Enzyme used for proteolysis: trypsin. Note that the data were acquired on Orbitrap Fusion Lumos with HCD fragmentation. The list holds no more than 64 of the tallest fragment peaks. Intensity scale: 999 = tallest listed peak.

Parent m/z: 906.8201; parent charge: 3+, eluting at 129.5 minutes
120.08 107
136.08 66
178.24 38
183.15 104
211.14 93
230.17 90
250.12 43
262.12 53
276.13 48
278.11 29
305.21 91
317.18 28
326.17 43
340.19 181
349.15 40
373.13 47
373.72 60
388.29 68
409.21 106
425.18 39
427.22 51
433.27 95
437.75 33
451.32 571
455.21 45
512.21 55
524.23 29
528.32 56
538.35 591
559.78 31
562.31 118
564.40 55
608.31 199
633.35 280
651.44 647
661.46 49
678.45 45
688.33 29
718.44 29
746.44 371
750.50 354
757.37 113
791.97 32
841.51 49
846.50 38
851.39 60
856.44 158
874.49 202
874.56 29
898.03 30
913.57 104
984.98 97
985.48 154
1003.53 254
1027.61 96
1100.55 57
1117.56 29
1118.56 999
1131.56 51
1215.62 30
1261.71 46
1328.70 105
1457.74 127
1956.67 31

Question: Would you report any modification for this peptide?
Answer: Yep: a TMTpro tag on the N-terminus and a TMTpro tag on K18.

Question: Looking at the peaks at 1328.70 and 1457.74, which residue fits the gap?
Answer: Gap: 129.04 | Match: glutamate (E) | Residue mass: 129.04

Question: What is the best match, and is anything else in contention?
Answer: [+304.2071]-QEALQEDPLESFNYVLSK[+304.2071], probability 99%

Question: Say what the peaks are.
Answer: 451.32 y1 | 538.35 y2 | 651.44 y3 | 750.50 y4 | 913.57 y5 | 1027.61 y6 | 1261.71 y8 | 433.27 b1 | 562.31 b2 | 633.35 b3 | 746.44 b4 | 874.49 b5 | 1003.53 b6 | 1118.56 b7 | 1215.62 b8 | 1328.70 b9 | 1457.74 b10 | 1100.55 b7-H2O | 718.44 a4 | 846.50 a5 | 183.15 int(PL-CO) | 211.14 int(PL) | 250.12 int(NY-CO) | 262.12 int(FN) | 278.11 int(NY) | 326.17 int(DPL) | 340.19 int(PLE) | 349.15 int(SFN) | 373.13 int(QED) | 425.18 int(FNY) | 427.22 int(PLES) | 455.21 int(EDPL) | 512.21 int(SFNY) | 688.33 int(PLESFN) | 120.08 Imm-F | 136.08 Imm-Y | 305.21 tag ion